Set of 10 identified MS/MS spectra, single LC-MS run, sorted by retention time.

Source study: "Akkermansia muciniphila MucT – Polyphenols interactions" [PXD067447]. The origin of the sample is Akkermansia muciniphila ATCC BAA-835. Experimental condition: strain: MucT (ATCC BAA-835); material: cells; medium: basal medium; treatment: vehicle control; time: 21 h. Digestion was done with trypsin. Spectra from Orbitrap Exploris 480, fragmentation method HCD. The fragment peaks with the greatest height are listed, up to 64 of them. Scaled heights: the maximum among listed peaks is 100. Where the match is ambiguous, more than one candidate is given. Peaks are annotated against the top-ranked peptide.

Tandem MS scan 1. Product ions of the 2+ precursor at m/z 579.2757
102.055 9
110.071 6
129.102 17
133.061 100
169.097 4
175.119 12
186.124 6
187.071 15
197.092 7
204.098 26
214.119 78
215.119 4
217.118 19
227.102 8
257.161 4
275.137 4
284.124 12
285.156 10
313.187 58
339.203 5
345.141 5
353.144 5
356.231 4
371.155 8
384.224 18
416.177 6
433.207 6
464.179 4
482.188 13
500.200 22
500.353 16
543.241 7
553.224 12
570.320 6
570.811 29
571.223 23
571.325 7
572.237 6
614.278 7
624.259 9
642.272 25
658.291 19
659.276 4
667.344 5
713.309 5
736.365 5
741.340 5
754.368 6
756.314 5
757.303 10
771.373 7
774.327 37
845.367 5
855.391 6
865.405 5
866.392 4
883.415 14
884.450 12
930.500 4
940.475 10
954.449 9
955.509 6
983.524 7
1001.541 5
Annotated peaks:
133.06 → y1 +N
204.10 → y2 +A
275.14 → y3 +A
774.33 → y8
845.37 → y9 +A
214.12 → b2 +VN
313.19 → b3 +V
384.22 → b4 +A
667.34 → b7 +PEG
754.37 → b8 +S
883.42 → b9 +E
954.45 → b10 +A
187.07 → y2-NH3
756.31 → y8-H2O
757.30 → y8-NH3
197.09 → b2-NH3
736.37 → b8-H2O
865.41 → b9-H2O
866.39 → b9-NH3
186.12 → a2
356.23 → a4
169.10 → int(AP)
227.10 → int(PE)
284.12 → int(PEG)
285.16 → int(NVA)
345.14 → int(GSEA)
371.16 → int(PEGS)
500.20 → int(PEGSE)
102.06 → Imm-E
Putative peptide: VNVAPEGSEAAN
Confidence in the match: very strong
Precursor error: +0.7 ppm | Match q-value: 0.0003 | Protein's organism: Akkermansia muciniphila
Likely co-fragmented peptide: RASNNDLLVR/2 at m/z 579.32, with y1 175.12, y4 500.35, b6 658.29, b7 771.37, y8 930.50, b9 983.52, y9 1001.54

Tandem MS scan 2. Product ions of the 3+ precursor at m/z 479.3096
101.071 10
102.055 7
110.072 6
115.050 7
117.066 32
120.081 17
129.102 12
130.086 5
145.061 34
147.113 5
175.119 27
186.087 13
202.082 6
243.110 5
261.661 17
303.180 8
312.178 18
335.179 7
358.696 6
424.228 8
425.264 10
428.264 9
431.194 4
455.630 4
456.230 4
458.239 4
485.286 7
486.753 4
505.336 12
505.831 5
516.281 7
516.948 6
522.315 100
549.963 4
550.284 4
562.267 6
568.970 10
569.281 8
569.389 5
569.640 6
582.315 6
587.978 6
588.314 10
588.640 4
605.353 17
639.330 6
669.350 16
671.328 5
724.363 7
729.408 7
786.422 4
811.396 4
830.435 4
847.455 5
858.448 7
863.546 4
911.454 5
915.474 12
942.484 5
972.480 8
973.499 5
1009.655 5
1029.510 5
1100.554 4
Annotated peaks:
147.11 → y1 +K
1009.66 → y9
505.34 → y9²⁺
455.63 → y12³⁺ +NIK
186.09 → b2 +AN
129.10 → y1-H2O
130.09 → y1-NH3
101.07 → Imm-Q
Putative peptide: ANIKPLGQRVLVK
Confidence in the match: strong
Precursor error: +2.4 ppm | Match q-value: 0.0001 | Protein's organism: Akkermansia muciniphila
Likely co-fragmented peptide: SGGTIRPGFEGGQM(ox)PLHR/4 at m/z 478.99, with b2 145.06, y1 175.12, b3 202.08, y2 312.18, y3 425.26, y4 522.32, y5 669.35, y8 911.45

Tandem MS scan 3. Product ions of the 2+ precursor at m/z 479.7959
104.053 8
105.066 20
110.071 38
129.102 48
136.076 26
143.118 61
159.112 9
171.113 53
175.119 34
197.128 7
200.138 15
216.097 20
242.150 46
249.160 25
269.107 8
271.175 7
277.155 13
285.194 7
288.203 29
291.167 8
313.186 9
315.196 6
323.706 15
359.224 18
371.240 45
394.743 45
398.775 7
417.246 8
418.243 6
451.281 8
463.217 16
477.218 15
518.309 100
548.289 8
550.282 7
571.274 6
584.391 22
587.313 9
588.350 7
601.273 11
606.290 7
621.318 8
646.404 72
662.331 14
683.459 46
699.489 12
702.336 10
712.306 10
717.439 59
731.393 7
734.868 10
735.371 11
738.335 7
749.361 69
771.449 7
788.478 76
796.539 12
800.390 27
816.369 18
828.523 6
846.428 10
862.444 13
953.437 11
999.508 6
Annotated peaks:
175.12 → y1 +R
371.24 → y3 +PV
518.31 → y4 +F
646.40 → y5 +K
323.71 → y5²⁺
717.44 → y6 +A
359.22 → y6²⁺
788.48 → y7 +A
394.74 → y7²⁺
451.28 → y8²⁺ +L
171.11 → b2 +GL
242.15 → b3 +A
313.19 → b4 +A
588.35 → b6 +KF
315.20 → y5-NH3²⁺
771.45 → y7-NH3
143.12 → a2
285.19 → a4
197.13 → int(PV)
200.14 → int(AK)
271.18 → int(AAK)
418.24 → int(AAKF)
Putative peptide: GLAAKFPVR
Confidence in the match: very strong
Precursor error: +1.3 ppm | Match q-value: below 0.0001 | Protein's organism: Akkermansia muciniphila
Likely co-fragmented peptide: VSQMTRPDHISNMEIR/4 at m/z 479.24, with y2 288.20, y3 417.25, y4 548.29, y5 662.33, y6 749.36, y7 862.44, y8 999.51

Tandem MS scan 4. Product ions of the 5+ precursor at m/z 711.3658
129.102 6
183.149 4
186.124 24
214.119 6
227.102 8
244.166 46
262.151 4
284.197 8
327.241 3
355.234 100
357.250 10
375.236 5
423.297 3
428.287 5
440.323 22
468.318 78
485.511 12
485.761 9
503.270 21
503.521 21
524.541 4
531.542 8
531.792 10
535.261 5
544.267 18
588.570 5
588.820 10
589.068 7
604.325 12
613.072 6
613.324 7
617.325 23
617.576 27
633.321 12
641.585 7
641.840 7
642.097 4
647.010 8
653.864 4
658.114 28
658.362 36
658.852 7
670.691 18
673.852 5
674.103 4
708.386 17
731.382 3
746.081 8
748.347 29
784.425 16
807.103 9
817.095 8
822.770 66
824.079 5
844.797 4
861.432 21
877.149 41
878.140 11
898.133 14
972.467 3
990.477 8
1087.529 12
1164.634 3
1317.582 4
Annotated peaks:
262.15 → y2 +SR
375.24 → y3 +I
633.32 → y5 +EE
748.35 → y6 +D
861.43 → y7 +L
990.48 → y8 +E
1087.53 → y9 +P
544.27 → y9²⁺
1317.58 → y11 +DD
604.33 → b16³⁺
647.01 → b17³⁺ +Q
670.69 → b18³⁺ +A
708.39 → b19³⁺ +L
746.08 → b20³⁺ +L
784.43 → b21³⁺ +D
822.77 → b22³⁺ +D
898.13 → b24³⁺ +PE
972.47 → y8-H2O
535.26 → y9-H2O²⁺
Putative peptide: LRERVPSGMHARPSVHQALLDDPELDEEISR
Confidence in the match: strong
Precursor error: +0.6 ppm | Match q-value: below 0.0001 | Protein's organism: Akkermansia muciniphila

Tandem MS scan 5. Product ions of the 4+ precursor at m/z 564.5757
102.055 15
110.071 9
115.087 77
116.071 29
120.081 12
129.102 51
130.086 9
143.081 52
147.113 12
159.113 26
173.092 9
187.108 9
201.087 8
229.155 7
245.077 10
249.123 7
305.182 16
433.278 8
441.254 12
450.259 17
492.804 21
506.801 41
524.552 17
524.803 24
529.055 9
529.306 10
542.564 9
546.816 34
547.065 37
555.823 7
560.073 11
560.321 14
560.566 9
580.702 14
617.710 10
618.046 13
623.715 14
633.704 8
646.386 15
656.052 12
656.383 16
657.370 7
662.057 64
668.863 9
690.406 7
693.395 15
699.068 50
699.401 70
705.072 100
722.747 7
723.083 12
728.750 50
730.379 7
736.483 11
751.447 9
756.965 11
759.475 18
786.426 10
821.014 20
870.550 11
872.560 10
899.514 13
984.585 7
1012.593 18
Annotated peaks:
147.11 → y1 +K
751.45 → y13²⁺
633.70 → y16³⁺ +HIF
657.37 → y17³⁺ +A
690.41 → y18³⁺ +V
187.11 → b2 +SV
129.10 → y1-H2O
130.09 → y1-NH3
159.11 → a2
560.07 → parent-H2O⁴⁺
560.32 → parent-NH3⁴⁺
102.06 → Imm-E
110.07 → Imm-H
120.08 → Imm-F
Putative peptide: SVVAHIFPQVKANETVKLFK
Confidence in the match: strong
Precursor error: -4.5 ppm | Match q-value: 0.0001 | Protein's organism: Akkermansia muciniphila

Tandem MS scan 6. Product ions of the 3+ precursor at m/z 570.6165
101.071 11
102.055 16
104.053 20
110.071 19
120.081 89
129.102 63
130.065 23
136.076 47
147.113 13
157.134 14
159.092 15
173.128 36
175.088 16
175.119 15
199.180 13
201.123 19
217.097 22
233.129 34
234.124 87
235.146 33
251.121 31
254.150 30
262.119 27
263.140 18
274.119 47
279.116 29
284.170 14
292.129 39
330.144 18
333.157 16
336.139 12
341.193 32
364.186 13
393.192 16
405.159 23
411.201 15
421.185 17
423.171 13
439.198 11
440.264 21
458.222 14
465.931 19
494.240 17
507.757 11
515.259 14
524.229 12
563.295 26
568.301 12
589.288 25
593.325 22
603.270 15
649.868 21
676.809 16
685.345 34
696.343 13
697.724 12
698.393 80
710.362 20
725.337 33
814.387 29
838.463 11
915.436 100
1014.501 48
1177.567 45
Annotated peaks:
147.11 → y1 +K
284.17 → y2 +H
341.19 → y3 +G
440.26 → y4 +V
685.35 → y6 +NM
814.39 → y7 +E
915.44 → y8 +T
458.22 → y8²⁺
1014.50 → y9 +V
507.76 → y9²⁺
1177.57 → y10 +Y
589.29 → y10²⁺
262.12 → b2 +NF
333.16 → b3 +A
696.34 → b6 +TVY
129.10 → y1-H2O
515.26 → b5-H2O
234.12 → a2
173.13 → int(TV-CO)
201.12 → int(TV)
235.15 → int(VY-CO)
263.14 → int(VY)
364.19 → int(TVY)
102.06 → Imm-E
104.05 → Imm-M
110.07 → Imm-H
120.08 → Imm-F
136.08 → Imm-Y
Putative peptide: NFATVYVTENMVGHK
Confidence in the match: very strong
Precursor error: +2.0 ppm | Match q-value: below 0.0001 | Protein's organism: Akkermansia muciniphila

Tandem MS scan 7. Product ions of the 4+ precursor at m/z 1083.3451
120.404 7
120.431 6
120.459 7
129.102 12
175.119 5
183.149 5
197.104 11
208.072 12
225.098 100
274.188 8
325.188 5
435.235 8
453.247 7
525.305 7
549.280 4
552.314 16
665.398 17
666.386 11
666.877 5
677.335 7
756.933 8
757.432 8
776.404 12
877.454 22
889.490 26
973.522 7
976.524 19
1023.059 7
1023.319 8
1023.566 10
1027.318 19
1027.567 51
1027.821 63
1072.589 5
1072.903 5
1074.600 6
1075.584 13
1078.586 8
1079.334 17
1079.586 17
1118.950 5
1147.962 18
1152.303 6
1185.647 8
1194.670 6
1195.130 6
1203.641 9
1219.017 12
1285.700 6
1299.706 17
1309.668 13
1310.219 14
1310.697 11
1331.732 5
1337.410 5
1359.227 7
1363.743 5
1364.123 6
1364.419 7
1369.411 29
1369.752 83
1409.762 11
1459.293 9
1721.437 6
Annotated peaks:
175.12 → y1 +R
274.19 → y2 +V
877.45 → y8
976.52 → y9 +V
1075.58 → y10 +V
1203.64 → y11 +Q
1331.73 → y12 +K
666.39 → y12²⁺
973.52 → y18²⁺
1023.06 → y19²⁺ +V
1194.67 → y22²⁺ +NTK
1359.23 → y25²⁺ +VTE
1409.76 → y26²⁺ +T
1459.29 → y27²⁺ +V
1072.59 → y30³⁺ +GLK
1721.44 → y32²⁺ +PE
1147.96 → y32³⁺
1185.65 → y33³⁺ +I
1369.41 → y38³⁺
1027.32 → y38⁴⁺
225.10 → b2 +SH
435.24 → b4 +PI
549.28 → b5 +N
677.34 → b6 +Q
776.40 → b7 +V
889.49 → b8 +I
1285.70 → b12
756.93 → b14²⁺ +KV
1079.59 → b20²⁺
1118.95 → b31³⁺
1078.59 → y20-NH3²⁺
197.10 → a2
325.19 → int(PIN)
453.25 → int(PINQ)
525.31 → int(PEGLK)
552.31 → int(PINQV)
665.40 → int(PINQVI)
757.43 → b14²⁺ iso1
1023.57 → y19²⁺ iso1
1027.57 → y38⁴⁺ iso1
1027.82 → y38⁴⁺ iso2
1369.75 → y38³⁺ iso1
Putative peptide: SHPINQVIPEGLKVTVTENTKVTVEGIDKQVVGQFAAEVR
Confidence in the match: very strong
Precursor error: +4.2 ppm | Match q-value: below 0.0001 | Protein's organism: Akkermansia muciniphila

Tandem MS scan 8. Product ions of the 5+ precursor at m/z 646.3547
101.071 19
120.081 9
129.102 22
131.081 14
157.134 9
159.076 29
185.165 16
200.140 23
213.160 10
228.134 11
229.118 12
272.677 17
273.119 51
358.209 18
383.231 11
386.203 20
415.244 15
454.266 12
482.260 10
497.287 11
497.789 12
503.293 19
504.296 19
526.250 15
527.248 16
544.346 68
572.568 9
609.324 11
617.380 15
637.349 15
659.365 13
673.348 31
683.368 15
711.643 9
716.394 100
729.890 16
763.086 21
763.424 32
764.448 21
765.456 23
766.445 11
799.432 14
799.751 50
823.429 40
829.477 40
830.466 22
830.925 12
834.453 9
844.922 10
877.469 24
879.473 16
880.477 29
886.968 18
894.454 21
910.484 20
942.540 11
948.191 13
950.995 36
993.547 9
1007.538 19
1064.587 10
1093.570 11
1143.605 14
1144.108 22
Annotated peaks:
544.35 → y5
272.68 → y5²⁺
659.37 → y6 +D
716.39 → y7 +G
829.48 → y8 +L
415.24 → y8²⁺
763.09 → y20³⁺
834.45 → y22³⁺ +VD
877.47 → y23³⁺ +E
910.48 → y24³⁺ +V
948.19 → y25³⁺ +L
159.08 → b2 +TG
273.12 → b3 +N
386.20 → b4 +I
129.10 → y1-H2O
200.14 → y2-H2O
482.26 → b5-NH3
729.89 → b13-H2O²⁺
131.08 → a2
358.21 → a4
185.17 → int(LV-CO)
213.16 → int(LV)
228.13 → int(NI)
229.12 → int(VE)
526.25 → int(PAEVE)
101.07 → Imm-Q
120.08 → Imm-F
763.42 → y20³⁺ iso1
Putative peptide: TGNILVEVDPKYFRPAEVEQLLGDPTKAK
Confidence in the match: strong
Precursor error: +4.1 ppm | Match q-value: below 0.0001 | Protein's organism: Akkermansia muciniphila

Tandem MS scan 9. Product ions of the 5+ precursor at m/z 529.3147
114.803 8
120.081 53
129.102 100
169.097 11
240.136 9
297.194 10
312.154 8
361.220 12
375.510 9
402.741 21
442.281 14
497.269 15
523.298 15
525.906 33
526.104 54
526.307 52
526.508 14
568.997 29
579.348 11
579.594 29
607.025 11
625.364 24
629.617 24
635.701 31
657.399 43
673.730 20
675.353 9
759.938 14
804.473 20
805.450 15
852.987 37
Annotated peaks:
657.40 → y6
804.47 → y7 +F
402.74 → y7²⁺
759.94 → y13²⁺
852.99 → y14²⁺ +W
569.00 → y14³⁺
635.70 → y16³⁺ +SL
497.27 → b5
625.36 → b6 +K
129.10 → y1-H2O
240.14 → b2-H2O
312.15 → b3-NH3
361.22 → b7-NH3²⁺
525.91 → parent-NH3⁵⁺
169.10 → int(AP)
120.08 → Imm-F
526.10 → parent-NH3⁵⁺ iso1
526.31 → parent-NH3⁵⁺ iso2
526.51 → parent-NH3⁵⁺ iso3
Putative peptide: KEAPAKLSLWQRFLGLFGIRPSK
Confidence in the match: strong
Precursor error: +5.7 ppm | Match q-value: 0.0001 | Protein's organism: Akkermansia muciniphila

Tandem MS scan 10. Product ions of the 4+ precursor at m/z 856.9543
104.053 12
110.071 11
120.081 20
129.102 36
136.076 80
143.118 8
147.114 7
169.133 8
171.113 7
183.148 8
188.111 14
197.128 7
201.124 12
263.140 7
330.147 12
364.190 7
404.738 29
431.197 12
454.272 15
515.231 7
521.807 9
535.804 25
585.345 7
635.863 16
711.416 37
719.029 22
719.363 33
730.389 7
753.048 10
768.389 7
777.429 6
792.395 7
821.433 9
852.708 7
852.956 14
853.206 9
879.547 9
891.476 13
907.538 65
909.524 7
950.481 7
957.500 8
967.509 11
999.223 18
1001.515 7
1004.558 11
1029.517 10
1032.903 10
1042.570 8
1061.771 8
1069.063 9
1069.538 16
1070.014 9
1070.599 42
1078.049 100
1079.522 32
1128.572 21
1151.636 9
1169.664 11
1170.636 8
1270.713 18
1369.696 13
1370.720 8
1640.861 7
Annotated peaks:
147.11 → y1 +K
777.43 → y8
891.48 → y9 +N
1004.56 → y10 +L
1151.64 → y11 +F
1369.70 → y13 +SM
1640.86 → y16 +GTL
957.50 → y19²⁺ +CGL
1029.52 → y21²⁺ +GS
1078.05 → y22²⁺ +P
719.03 → y22³⁺
1128.57 → y23²⁺ +T
711.42 → b7
404.74 → b8²⁺ +P
907.54 → b9 +V
454.27 → b9²⁺
1070.60 → b10 +Y
535.80 → b10²⁺
1169.66 → b11 +V
585.35 → b11²⁺
1270.71 → b12 +T
635.86 → b12²⁺
1069.54 → y22-NH3²⁺
129.10 → a2
879.55 → a9
852.71 → parent-NH3⁴⁺
143.12 → int(GL-CO)
169.13 → int(PV-CO)
171.11 → int(GL)
197.13 → int(PV)
201.12 → int(VT)
263.14 → int(VY)
364.19 → int(YVT)
515.23 → int(PGSCGL)
104.05 → Imm-M
120.08 → Imm-F
136.08 → Imm-Y
719.36 → y22³⁺ iso1
852.96 → parent-NH3⁴⁺ iso1
853.21 → parent-NH3⁴⁺ iso2
Putative peptide: GVRLDGLPVYVTPGSCGLGTLSMFLNTCKAAGVK
Confidence in the match: strong
Precursor error: +4.8 ppm | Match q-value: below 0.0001 | Protein's organism: Akkermansia muciniphila